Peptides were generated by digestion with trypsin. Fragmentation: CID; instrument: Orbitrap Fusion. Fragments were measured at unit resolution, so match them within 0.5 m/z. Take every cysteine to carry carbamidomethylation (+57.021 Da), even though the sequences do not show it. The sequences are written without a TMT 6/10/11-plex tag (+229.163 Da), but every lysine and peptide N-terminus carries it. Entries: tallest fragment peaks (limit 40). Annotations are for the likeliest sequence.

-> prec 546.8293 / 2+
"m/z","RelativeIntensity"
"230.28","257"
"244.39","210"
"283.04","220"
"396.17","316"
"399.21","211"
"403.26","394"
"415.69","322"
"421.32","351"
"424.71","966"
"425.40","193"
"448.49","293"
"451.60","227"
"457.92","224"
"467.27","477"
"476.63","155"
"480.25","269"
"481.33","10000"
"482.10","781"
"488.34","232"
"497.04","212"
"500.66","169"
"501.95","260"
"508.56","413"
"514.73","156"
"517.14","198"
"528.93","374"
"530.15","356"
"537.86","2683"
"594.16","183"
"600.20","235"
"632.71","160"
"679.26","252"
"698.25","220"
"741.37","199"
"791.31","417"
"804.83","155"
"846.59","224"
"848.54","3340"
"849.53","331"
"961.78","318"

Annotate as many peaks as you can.
403.26 y4, 448.49 b2, 537.86 prec-H2O^2, 791.31 b5, 848.54 b6, 849.53 b6 iso1, 961.78 b7

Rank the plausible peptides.
FAELTGLL
Posterior probability: 99%
Alternatives: none found

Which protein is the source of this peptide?
Uncharacterized protein (PAPYR_8317, A0ABQ8UGH5), residues 92 to 99.